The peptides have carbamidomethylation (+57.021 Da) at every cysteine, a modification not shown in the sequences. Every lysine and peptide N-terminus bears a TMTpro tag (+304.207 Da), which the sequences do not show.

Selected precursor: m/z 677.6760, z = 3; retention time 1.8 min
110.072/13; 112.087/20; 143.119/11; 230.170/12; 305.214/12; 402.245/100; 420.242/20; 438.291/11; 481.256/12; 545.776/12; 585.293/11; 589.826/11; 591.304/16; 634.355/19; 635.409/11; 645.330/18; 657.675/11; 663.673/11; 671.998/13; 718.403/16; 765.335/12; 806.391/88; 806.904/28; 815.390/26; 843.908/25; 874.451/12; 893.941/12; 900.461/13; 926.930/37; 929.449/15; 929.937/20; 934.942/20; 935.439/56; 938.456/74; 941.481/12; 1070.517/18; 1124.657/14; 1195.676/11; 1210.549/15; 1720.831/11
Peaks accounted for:
* 402.245 = y4
* 645.330 = y7 +AGD
* 941.481 = y11
* 1070.517 = y12 +E
* 806.391 = y18++
* 420.242 = b1 +D
* 591.304 = b4 +GGG
* 481.256 = b7++ +VRD
* 545.776 = b8++ +E
* 815.390 = b15++
* 843.908 = b16++ +G
* 900.461 = b17++ +L
* 671.998 = prec-NH3+++
* 112.087 = imm. R-NH3
* 305.214 = intact tag
Candidate: DGGGVRDEGPAAAGDGLGR
Confidence in the match: 90%
Modifications: only the fixed ones | Elemental formula: C76[13C]7H136N26[15N]2O31 | Theoretical neutral mass: 2030.0102 Da | Error: -2.0 ppm | Species: Homo sapiens | Order taken from the database: V5-D7, G9-A12, A13-D15, G18-R19

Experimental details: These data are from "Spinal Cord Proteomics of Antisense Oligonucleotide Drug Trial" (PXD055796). Organism: Homo sapiens. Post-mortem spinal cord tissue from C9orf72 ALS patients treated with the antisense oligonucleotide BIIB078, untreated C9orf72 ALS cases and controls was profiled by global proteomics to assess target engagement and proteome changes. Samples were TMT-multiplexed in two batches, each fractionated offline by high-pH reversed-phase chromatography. Recorded for this sample: run type: fraction series; material: spinal cord tissue; extract: high-pH reversed-phase peptide fraction; fraction: 23. For digestion, trypsin was used. How were the spectra acquired? On Orbitrap Astral, using HCD.